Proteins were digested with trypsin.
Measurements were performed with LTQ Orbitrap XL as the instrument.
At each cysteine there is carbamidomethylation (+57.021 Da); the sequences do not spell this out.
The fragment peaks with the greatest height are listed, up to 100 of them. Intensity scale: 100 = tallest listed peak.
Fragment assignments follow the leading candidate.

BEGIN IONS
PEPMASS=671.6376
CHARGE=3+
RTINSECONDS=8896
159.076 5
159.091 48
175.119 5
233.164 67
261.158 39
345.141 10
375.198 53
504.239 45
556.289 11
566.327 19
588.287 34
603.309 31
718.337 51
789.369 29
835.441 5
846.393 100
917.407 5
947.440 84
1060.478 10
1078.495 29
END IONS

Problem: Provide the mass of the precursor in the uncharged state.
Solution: The calculation (m/z − 1.00728) × 3 returns 2011.891 Da.

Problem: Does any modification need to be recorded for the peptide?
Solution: No modification to report.

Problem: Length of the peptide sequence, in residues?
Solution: A total of 19 residues.

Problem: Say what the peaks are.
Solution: 159.076 -> internal-TG, 159.091 -> imm(W), 233.164 -> a2, 261.158 -> b2, 345.141 -> internal-SEQ, 375.198 -> y4, 504.239 -> y5, 603.309 -> y6, 718.337 -> y7, 789.369 -> y8, 846.393 -> y9, 917.407 -> b8-H2O, 947.440 -> y10, 1060.478 -> y11-H2O

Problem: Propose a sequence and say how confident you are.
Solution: IFSEQGSWMTGADVEGGNK 98%

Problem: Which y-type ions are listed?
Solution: y4, y5, y6, y7, y8, y9 and y10.

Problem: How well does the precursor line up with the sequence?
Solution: That is an error of -1.8 ppm, since the calculated m/z is 671.6388.

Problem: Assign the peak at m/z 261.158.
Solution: Ion b2 is the peak at m/z 261.158: the first 2 residues (IF), charge 1+.

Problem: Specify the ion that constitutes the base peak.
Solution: m/z 846.393: y9, the last 9 residues (GADVEGGNK), charge 1+.